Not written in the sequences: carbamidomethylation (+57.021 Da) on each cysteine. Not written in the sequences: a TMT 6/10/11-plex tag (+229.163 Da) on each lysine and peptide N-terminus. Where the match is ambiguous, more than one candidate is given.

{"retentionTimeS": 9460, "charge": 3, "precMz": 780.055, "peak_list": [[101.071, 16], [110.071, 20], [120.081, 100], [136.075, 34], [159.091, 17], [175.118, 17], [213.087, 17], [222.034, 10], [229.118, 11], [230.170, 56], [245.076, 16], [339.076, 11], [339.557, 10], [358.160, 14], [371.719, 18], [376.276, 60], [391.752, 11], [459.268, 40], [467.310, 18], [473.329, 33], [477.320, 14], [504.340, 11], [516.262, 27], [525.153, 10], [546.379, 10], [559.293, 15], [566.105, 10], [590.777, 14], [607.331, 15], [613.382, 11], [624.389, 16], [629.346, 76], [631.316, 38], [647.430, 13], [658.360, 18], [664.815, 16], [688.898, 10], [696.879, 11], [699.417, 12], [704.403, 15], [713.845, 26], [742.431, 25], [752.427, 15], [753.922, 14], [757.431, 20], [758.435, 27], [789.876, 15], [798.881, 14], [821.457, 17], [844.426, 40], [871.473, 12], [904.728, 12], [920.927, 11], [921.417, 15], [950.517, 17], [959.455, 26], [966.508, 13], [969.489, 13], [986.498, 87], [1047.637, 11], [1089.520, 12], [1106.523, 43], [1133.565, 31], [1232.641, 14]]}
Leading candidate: DGNLIEDFVFDGGVGDIGNR 99%
Mods: only the fixed ones
Molecular formula: C99[13C]4H157N26[15N]O35
Calculated monoisotopic mass: 2337.1440 Da
Bond coverage: 12 of 19
Precursor neutral mass: 2337.143 Da
Annotation: 120.081 = imm. F | 175.118 = y1 | 229.118 = int. DI | 230.170 = whole tag | 245.076 = int. ED | 358.160 = int. IED | 459.268 = y4 | 516.262 = b3 | 629.346 = b4 | 631.316 = y6 | 742.431 = b5 | 844.426 = y9 | 871.473 = b6 | 959.455 = y10 | 986.498 = b7 | 1106.523 = y11 | 1133.565 = b8 | 1232.641 = b9

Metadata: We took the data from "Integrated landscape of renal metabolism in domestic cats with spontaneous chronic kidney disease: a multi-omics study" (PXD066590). Organism(s): Felis catus. Conditions of this sample: material: kidney medulla. Enzyme used for proteolysis: trypsin. Which instrument? Orbitrap Fusion Lumos.